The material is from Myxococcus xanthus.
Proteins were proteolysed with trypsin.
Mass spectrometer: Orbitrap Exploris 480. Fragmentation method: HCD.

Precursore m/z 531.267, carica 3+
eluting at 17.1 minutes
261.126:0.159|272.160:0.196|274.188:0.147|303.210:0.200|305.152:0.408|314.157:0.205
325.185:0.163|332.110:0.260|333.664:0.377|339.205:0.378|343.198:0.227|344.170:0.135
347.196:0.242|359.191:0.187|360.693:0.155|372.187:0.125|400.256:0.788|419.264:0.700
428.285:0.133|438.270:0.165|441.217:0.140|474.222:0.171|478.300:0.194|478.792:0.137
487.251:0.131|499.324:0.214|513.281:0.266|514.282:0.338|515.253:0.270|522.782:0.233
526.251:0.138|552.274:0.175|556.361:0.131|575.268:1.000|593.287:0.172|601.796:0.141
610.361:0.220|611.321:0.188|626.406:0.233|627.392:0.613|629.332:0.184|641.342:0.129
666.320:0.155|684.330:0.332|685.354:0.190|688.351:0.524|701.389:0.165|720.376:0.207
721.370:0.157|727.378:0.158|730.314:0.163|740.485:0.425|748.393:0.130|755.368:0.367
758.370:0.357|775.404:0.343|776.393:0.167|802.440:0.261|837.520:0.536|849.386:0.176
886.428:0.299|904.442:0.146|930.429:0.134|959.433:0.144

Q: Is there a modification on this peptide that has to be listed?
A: None.

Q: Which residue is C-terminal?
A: Lysine (K)

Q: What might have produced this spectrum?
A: EFLKEEQLTDDPK (99%)

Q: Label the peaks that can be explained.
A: 575.268 -> y5+; 688.351 -> y6+; 758.370 -> b6-H2O+; 886.428 -> b7-H2O+; 332.110 -> internal TDD; 343.198 -> internal QLT; 359.191 -> y3+; 629.332 -> b5-H2O+; 593.287 -> y10-NH3++; 474.222 -> y4+; 776.393 -> b6+; 325.185 -> internal QLT-H2O; 904.442 -> b7+; 601.796 -> y10++; 748.393 -> a6+; 372.187 -> b3-H2O+

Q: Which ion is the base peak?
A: Assignment for m/z 575.268: y5+, i.e. the last 5 residues (TDDPK), charge 1+.

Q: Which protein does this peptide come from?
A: Oxidase (BHS09_08370, A0AAE6FXL3), residues 127 to 139 (other genes whose proteins hold it: 1).

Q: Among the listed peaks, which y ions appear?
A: y3, y4, y5, y6 and y10.